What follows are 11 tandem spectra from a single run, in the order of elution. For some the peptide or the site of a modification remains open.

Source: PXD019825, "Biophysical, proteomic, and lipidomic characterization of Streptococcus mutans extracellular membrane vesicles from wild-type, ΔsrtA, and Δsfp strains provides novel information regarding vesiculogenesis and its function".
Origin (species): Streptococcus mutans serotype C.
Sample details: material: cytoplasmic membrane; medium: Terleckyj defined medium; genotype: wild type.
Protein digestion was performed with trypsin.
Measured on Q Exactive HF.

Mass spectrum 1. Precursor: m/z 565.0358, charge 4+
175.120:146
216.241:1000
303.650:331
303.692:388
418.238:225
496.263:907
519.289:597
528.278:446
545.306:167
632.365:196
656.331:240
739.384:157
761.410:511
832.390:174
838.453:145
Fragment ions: {"175.120": "y1", "496.263": "y4", "739.384": "y6", "838.453": "y7", "528.278": "b4", "656.331": "b5"}
Best candidate: RLEEQFNC(cam)DLIVKDPSHR as its M+1 isotope, 90%
Modifications: carbamidomethylation on C8
Theoretical neutral mass: 2255.1117 Da
Explained intensity: 36%
Backbone bonds with an ion: 6 of 17
From protein: LysR family transcriptional regulator (IGS65_008350, A0AAX1K2G2)
Residues whose order the peaks leave open: R1-E4, F6-I11, K13-D14, P15-H17

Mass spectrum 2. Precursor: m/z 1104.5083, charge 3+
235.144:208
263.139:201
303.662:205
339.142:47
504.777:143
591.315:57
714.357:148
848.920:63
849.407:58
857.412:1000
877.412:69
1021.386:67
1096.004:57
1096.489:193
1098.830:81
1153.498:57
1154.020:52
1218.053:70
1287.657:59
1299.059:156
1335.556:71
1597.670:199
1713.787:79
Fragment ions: {"504.777": "y8^2", "1713.787": "y15", "857.412": "y15^2", "1096.004": "y19^2", "1153.498": "y20^2", "1299.059": "y22^2", "263.139": "b2", "714.357": "b6", "877.412": "b7", "1335.556": "b11", "1597.670": "b13", "235.144": "a2"}
Best candidate: YVLSNHYQDTNFDPYGSEGDRLSQTTFR as its M+1 isotope, 90%
Modifications: none
Theoretical neutral mass: 3309.4963 Da
Explained intensity: 71%
Backbone bonds with an ion: 8 of 27
From protein: Dipeptidase (IGS65_001815, A0AAX1K648)
Residues whose order the peaks leave open: Y1-V2, L3-H6, T10-N11, F12-D13, P14-D20, R21-R28

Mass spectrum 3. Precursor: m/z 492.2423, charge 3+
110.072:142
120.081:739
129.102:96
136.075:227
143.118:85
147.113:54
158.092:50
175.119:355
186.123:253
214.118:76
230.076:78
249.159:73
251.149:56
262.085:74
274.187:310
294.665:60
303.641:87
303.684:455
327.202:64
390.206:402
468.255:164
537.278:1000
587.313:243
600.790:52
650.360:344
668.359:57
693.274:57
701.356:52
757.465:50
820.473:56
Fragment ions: {"175.119": "y1", "390.206": "y3", "537.278": "y4", "650.360": "y5", "820.473": "y7", "262.085": "b2", "158.092": "y1-NH3", "693.274": "b7-H2O", "120.081": "imm F"}
Best candidate: NM(ox)GSTFGLIFSQR as its M+1 isotope, 98%
Modifications: oxidation on M2
Theoretical neutral mass: 1472.7082 Da
Explained intensity: 53%
Backbone bonds with an ion: 6 of 12
From protein: Adenylosuccinate lyase (purB, P72478)
Residues whose order the peaks leave open: N1-M2, G3-F6, G7-L8, S11-Q12

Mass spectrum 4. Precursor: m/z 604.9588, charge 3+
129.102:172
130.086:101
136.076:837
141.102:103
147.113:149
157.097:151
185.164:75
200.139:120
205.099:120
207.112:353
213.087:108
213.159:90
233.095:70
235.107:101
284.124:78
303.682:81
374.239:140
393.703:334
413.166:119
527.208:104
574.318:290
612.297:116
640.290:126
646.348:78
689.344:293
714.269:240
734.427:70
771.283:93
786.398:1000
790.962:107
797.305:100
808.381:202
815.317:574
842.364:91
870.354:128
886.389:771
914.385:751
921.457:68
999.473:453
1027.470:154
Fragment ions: {"147.113": "y1", "374.239": "y3", "574.318": "y5", "689.344": "y6", "786.398": "y7", "393.703": "y7^2", "235.107": "b2", "714.269": "b6", "815.317": "b7", "914.385": "b8", "1027.470": "b9", "129.102": "y1-H2O", "130.086": "y1-NH3", "797.305": "b7-H2O", "207.112": "a2", "886.389": "a8", "999.473": "a9", "185.164": "internal VI-CO", "213.087": "internal PD", "213.159": "internal VI", "284.124": "internal PDA", "413.166": "internal PDAE", "527.208": "internal PDAEN", "640.290": "internal PDAENL", "136.076": "imm Y"}
Best candidate: YANLDDTVIPDAENLK with a sodium ion in place of a proton (+21.982 Da) (unlocalised), 90%
From protein: 2,3-bisphosphoglycerate-dependent phosphoglycerate mutase (gpmA, P59161)

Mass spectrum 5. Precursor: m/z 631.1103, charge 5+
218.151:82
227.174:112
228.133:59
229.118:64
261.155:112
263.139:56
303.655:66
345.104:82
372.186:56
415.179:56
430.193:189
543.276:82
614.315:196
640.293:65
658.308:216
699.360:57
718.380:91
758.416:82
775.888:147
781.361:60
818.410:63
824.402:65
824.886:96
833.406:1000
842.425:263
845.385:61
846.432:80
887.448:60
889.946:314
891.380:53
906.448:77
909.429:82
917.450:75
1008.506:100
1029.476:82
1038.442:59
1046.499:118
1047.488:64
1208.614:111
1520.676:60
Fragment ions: {"261.155": "y2", "818.410": "y6", "1046.499": "y8", "614.315": "b6", "842.425": "b8", "372.186": "y3-H2O", "1029.476": "y8-NH3", "775.888": "b14-H2O^2", "415.179": "internal N(deam)GEI", "430.193": "internal KN(deam)GE"}
Best candidate: ALKN(deam)GEIDINSFQHYNFLNNWNKENK, 55% or something unlisted, 45%

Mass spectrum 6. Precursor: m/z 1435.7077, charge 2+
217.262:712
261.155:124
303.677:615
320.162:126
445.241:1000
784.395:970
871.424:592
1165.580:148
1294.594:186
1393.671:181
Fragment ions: {"261.155": "y2", "445.241": "y4", "784.395": "y8", "871.424": "y9", "1294.594": "y12", "1393.671": "y13", "320.162": "b3"}
Best candidate: GVYLNEDGSVNLSKVEFFSPGANPSNK as its M+1 isotope, 85% or something unlisted, 15%
Modifications: none
Theoretical neutral mass: 2868.3930 Da
Explained intensity: 68%
Backbone bonds with an ion: 7 of 26
From protein: Formate acetyltransferase (pfl, Q59934)
Residues whose order the peaks leave open: G1-Y3, L4-K14, E16-F18, P20-N23, P24-S25, N26-K27

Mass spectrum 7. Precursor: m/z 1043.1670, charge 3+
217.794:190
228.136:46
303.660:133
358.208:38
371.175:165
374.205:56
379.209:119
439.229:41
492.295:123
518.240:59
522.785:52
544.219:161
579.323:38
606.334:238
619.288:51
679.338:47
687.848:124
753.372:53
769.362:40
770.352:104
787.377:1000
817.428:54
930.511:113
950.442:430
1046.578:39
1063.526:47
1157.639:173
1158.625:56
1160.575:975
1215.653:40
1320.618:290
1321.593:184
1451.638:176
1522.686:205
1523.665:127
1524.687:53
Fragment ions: {"358.208": "y3", "518.240": "y4", "619.288": "y5", "787.377": "y7", "950.442": "y8", "1063.526": "y9", "1160.575": "y10", "1320.618": "y11", "1451.638": "y12", "1522.686": "y13", "379.209": "b4", "492.295": "b5", "606.334": "b6", "817.428": "b8", "930.511": "b9", "522.785": "b10^2", "1157.639": "b11", "579.323": "b11^2", "687.848": "b13^2", "753.372": "b14^2", "769.362": "y7-H2O", "770.352": "y7-NH3", "679.338": "b13-NH3^2", "228.136": "internal IN", "371.175": "internal C(cam)PI", "374.205": "internal PIY", "439.229": "internal INPN", "544.219": "internal PATC(cam)N"}
Best candidate: IGHAINPNLNIGC(cam)MVAMC(cam)PIYPATC(cam)NPK as its M+1 isotope, 99%
Modifications: carbamidomethylation on C13, carbamidomethylation on C18 and carbamidomethylation on C25
Theoretical neutral mass: 3125.4741 Da
Explained intensity: 86%
Backbone bonds with an ion: 19 of 27
From protein: 6-phospho-beta-glucosidase (IGS65_000735, A0AAX1K2V6)
Residues whose order the peaks leave open: I1-A4, P7-N8, G12-C13, P22-A23, N26-K28

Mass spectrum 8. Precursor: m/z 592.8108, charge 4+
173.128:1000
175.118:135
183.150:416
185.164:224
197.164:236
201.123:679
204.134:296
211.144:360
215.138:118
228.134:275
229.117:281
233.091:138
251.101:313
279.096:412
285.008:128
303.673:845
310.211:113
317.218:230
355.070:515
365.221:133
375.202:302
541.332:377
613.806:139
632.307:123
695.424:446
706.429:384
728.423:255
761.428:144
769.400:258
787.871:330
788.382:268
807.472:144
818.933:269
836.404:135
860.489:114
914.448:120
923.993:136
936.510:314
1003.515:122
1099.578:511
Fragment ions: {"175.118": "y1", "706.429": "y6", "807.472": "y7", "936.510": "y8", "1099.578": "y9", "769.400": "y13^2", "818.933": "y14^2", "923.993": "y16^2", "279.096": "b2", "251.101": "a2", "310.211": "internal PLV"}
Best candidate: YDIEPLVTLSHYETPLHLAR as its M+1 isotope, 90%
Modifications: none
Theoretical neutral mass: 2366.2270 Da
Explained intensity: 25%
Backbone bonds with an ion: 9 of 19
Residues whose order the peaks leave open: Y1-D2, I3-E4, P5-L6, T8-H11, P15-A19

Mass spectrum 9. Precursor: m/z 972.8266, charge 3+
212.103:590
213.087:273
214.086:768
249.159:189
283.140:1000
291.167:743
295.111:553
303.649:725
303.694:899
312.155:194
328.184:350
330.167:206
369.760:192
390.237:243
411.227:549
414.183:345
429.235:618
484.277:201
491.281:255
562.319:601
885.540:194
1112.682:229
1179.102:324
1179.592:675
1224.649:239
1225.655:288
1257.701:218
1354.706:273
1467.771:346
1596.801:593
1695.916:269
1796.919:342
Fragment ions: {"291.167": "y3", "390.237": "y4", "491.281": "y5", "562.319": "y6", "1225.655": "y12", "1354.706": "y13", "1467.771": "y14", "1596.801": "y15", "1695.916": "y16", "1796.919": "y17", "1179.102": "y22^2", "328.184": "b3", "429.235": "b4", "411.227": "b4-H2O", "212.103": "internal PN", "283.140": "internal PNA", "312.155": "internal VET-H2O", "330.167": "internal VET", "414.183": "internal MPNA"}
Best candidate: VVETMPNAMFTVELEN(deam)GHQILATVSGK, 85% or VVETMPNAMFTVELENGHQ(deam)ILATVSGK, 10%
Modifications: deamidation on N16
Theoretical neutral mass: 2915.4409 Da
Precursor mass error: +5.9 ppm
Explained intensity: 60%
Backbone bonds with an ion: 13 of 26
From protein: Translation initiation factor IF-1 (infA, Q8DS34)
Residues whose order the peaks leave open: V1-E3, P6-F10, N16-L21, S25-K27

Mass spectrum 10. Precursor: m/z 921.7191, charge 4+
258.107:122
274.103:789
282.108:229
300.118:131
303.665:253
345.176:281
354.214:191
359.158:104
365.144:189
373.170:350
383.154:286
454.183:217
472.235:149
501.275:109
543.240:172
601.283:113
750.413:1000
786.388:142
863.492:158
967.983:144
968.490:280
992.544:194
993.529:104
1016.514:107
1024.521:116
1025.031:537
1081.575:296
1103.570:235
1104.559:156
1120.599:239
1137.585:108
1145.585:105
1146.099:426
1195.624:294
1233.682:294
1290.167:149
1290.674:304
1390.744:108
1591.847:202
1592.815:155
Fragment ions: {"750.413": "y6", "863.492": "y7", "992.544": "y8", "1120.599": "y9", "1233.682": "y10", "1591.847": "y14", "1290.167": "y23^2", "300.118": "b3", "543.240": "b6", "1103.570": "y9-NH3", "282.108": "b3-H2O", "383.154": "b4-H2O", "258.107": "internal AAD", "354.214": "internal PQK", "359.158": "internal TAAD", "1290.674": "y23^2 13C"}
Best candidate: DPSTAADVFSLPHDQLGQLVDSGVIQEIPQKYSK as its M+1 isotope, 70% or DPSTAADVFSLPHDQLGQ(deam)LVDSGVIQEIPQKYSK, 10% or DPSTAADVFSLPHDQ(deam)LGQLVDSGVIQEIPQKYSK, 5% or something unlisted, 15%
From protein: Maltose/maltodextrin ABC transporter, sugar-binding protein MalX (malX, Q8DT28)

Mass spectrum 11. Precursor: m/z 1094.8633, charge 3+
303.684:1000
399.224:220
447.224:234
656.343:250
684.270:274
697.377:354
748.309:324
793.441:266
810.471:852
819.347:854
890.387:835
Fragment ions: {"447.224": "y4", "748.309": "y7", "819.347": "y8", "890.387": "y9", "399.224": "b4", "810.471": "b8", "793.441": "b8-NH3"}
Best candidate: AIVDLANLPIEDNDFLYDTFLAAGEDNN(deam)AK, 30% or AIVDLANLPIEDNDFLYDTFLAAGEDN(deam)NAK, 25% or something unlisted, 45%